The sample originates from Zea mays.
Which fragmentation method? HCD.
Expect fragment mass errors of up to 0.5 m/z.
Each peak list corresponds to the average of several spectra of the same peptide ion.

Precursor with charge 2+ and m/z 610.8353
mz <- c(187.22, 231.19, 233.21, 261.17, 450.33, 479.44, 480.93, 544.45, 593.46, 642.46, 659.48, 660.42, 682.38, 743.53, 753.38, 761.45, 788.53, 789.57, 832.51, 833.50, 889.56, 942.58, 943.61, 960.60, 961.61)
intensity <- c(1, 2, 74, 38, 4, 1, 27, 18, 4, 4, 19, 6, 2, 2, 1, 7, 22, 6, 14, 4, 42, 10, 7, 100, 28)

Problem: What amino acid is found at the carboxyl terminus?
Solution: It is lysine (K).

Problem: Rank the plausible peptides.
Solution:
#1 FLATEDQIRK (99%)

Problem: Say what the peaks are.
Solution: {"233.21": "a2", "261.17": "b2", "480.93": "y8++", "544.45": "y4", "642.46": "y5-NH3", "659.48": "y5", "660.42": "y5 iso1", "788.53": "y6", "789.57": "y6 iso1", "889.56": "y7", "942.58": "y8-H2O", "960.60": "y8", "961.61": "y8 iso1"}

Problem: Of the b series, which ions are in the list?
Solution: b2.

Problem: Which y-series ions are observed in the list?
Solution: y4, y5, y6, y7 and y8.